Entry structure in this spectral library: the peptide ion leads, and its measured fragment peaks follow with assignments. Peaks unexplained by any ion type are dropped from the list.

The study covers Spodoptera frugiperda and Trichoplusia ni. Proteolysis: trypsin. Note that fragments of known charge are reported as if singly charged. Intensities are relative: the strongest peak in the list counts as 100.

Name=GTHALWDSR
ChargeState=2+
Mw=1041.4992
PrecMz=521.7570
"M/Z","Intensity (%)","assignment"
"175.119","9","y1"
"209.104","15","internal HA"
"262.151","97","y2"
"278.126","11","b3-H2O"
"296.136","36","b3"
"339.178","4","a4"
"367.173","29","b4"
"377.177","7","y3"
"480.261","12","b5"
"563.258","27","y4"
"676.342","65","y5"
"747.380","100","y6"
"781.363","13","b7"
"884.437","66","y7"
END
Assignment confidence: 0.99

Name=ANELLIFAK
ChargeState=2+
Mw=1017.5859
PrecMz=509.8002
"M/Z","Intensity (%)","assignment"
"120.081","17","Imm-F"
"129.102","9","y1-H2O"
"147.113","47","y1"
"169.060","39","b2-NH3"
"186.088","60","b2"
"201.124","35","y2-NH3"
"216.099","42","internal NE-CO"
"218.150","15","y2"
"227.177","10","internal LL"
"233.163","12","internal IF-CO"
"244.093","46","internal NE"
"261.161","10","internal IF"
"298.105","38","b3-NH3"
"315.133","34","b3"
"365.221","72","y3"
"428.216","10","b4"
"478.304","57","y4"
"591.386","100","y5"
"704.469","52","y6"
"833.502","49","y7"
END
Assignment confidence: 0.99

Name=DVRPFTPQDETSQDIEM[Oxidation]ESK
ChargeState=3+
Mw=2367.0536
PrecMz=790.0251
"M/Z","Intensity (%)","assignment"
"187.108","6","a2"
"226.119","12","b4-NH3²⁺"
"234.145","9","y2"
"245.076","5","internal DE"
"341.146","23","internal PQD"
"345.175","6","y3-H2O"
"371.204","22","b3"
"442.194","6","internal TPQD"
"446.225","8","y4-CH4SO"
"470.189","8","internal PQDE"
"510.225","14","y4"
"575.269","8","y5-CH4SO"
"615.327","15","b5"
"621.261","5","y5-H2O"
"639.266","21","y5"
"688.376","24","a6"
"698.362","22","b6-H2O"
"716.374","100","b6"
"752.350","15","y6"
"803.379","16","y7-CH4SO"
"867.378","33","y7"
"931.441","6","y8-CH4SO"
"941.486","34","b8"
"978.413","10","y8-NH3"
"995.442","11","y8"
"1018.468","18","y9-CH4SO"
"1056.511","38","b9"
"1082.466","27","y9"
"1183.516","17","y10"
"1185.552","26","b10"
"1286.605","8","b11"
END
Assignment confidence: 0.99

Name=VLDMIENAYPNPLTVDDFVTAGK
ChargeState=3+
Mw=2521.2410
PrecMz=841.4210
"M/Z","Intensity (%)","assignment"
"136.076","24","Imm-Y"
"183.150","19","internal PL-CO"
"185.165","24","a2"
"201.123","7","internal TV"
"204.136","7","y2"
"211.144","12","internal PL"
"212.103","49","internal PN"
"213.160","8","b2"
"247.074","8","internal DM"
"275.171","14","y3"
"328.187","38","b3"
"360.159","8","internal LDM"
"376.219","29","y4"
"459.228","6","b4"
"475.292","6","y5"
"572.320","6","b5"
"622.362","6","y6"
"631.837","7","y12²⁺"
"737.389","22","y7"
"852.416","36","y8"
"886.441","42","b8"
"951.483","29","y9"
"1049.498","30","b9"
"1052.528","100","y10"
"1165.608","13","y11"
"1244.643","6","y12-H2O"
"1262.673","67","y12"
"1473.770","20","y14"
END
Assignment confidence: 0.99

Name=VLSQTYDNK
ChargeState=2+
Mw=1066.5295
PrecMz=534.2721
"M/Z","Intensity (%)","assignment"
"129.102","5","y1-H2O"
"136.076","1","Imm-Y"
"147.113","1","y1"
"185.165","60","a2"
"201.123","1","internal LS"
"213.160","22","b2"
"216.098","6","internal SQ"
"244.130","1","y2-NH3"
"261.155","14","y2"
"299.136","1","internal SQT-H2O"
"317.145","4","internal SQT"
"376.182","8","y3"
"419.191","3","y7-H2O²⁺"
"525.270","1","precursor-H2O²⁺"
"539.246","9","y4"
"640.293","24","y5"
"768.354","5","y6"
"837.367","5","y7-H2O"
"838.354","6","y7-NH3"
"855.385","100","y7"
"951.449","1","y8-NH3"
"968.470","19","y8"
END
Assignment confidence: 0.99